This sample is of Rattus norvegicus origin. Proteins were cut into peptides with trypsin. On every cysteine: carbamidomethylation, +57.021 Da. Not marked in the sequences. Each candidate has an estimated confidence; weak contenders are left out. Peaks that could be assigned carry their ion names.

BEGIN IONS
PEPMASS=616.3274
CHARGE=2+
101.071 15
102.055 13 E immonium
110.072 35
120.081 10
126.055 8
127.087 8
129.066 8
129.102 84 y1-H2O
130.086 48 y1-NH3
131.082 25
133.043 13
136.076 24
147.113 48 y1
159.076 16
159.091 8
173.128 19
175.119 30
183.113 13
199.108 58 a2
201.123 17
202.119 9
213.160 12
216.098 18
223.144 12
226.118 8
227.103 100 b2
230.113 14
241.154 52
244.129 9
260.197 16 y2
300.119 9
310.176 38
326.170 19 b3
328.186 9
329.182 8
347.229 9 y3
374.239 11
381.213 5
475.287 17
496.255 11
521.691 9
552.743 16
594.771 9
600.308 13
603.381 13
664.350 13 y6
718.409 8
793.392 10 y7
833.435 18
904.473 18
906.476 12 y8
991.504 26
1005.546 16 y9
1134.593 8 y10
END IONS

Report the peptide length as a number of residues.
Its length is 11 residues.

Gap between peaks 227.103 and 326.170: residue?
The residue matching the gap of 99.067 is valine (V), residue mass 99.068.

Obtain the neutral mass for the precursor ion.
It is 1230.640 Da, since (m/z − 1.00728) × 2 gives that value.

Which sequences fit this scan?
PEVLESTESIK
Certainty: 0.99

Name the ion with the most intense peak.
The ion at m/z 227.103 is b2, corresponding to the first 2 residues (PE), charge 1+.

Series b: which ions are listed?
b2 and b3.

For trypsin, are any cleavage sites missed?
Zero missed sites.